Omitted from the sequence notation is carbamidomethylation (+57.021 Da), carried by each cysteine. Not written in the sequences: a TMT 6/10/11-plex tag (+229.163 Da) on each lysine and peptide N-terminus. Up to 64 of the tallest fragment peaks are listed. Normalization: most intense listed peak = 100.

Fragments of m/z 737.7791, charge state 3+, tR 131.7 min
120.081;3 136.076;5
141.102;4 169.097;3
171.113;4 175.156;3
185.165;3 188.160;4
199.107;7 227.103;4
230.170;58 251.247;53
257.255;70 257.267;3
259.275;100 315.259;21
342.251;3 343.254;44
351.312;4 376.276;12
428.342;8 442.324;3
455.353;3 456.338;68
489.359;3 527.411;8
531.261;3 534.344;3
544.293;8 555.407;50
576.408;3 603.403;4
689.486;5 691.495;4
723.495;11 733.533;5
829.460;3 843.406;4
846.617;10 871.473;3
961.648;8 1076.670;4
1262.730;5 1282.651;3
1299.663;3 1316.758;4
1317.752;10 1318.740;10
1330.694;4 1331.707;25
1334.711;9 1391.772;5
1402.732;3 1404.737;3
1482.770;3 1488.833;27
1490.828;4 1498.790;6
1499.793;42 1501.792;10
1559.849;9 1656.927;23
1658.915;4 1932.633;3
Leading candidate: LLVPAPEGEDDLKK 99%
Formula: C92[13C]12H174N19[15N]3O29; Calculated mass: 2210.3131 Da; Mass error: +1.1 ppm; Explained intensity: 44%; Cleavages seen: 11 of 13; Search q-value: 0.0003; Protein match: Protein quaking (MGAL_10B065331, A0A8B6EVJ5); Species: Mytilus galloprovincialis; Order not shown by the fragments: P4-A5, G8-E9
Ions assigned:
  456.338 b2
  230.170 whole tag
  555.407 b3
  343.254 b1
  1488.833 y9
  1656.927 y11
  315.259 a1
  376.276 y1
  723.495 b5
  846.617 y3
  527.411 a3
  961.648 y4
  428.342 a2
  1262.730 y7
  1391.772 y8
  733.533 y2
  1076.670 y5

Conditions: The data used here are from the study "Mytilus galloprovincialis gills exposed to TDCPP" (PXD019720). Taxonomy: Mytilus galloprovincialis. Experimental condition: run type: fraction series; material: gills; mixed conditions: control, solvent control (acetone) and TDCPP 10 µg/L at 7 and 28 days; extract: high pH reversed-phase peptide fraction; fraction: fraction 4. Cleaved with trypsin. Instrument for these spectra: LTQ Orbitrap Elite.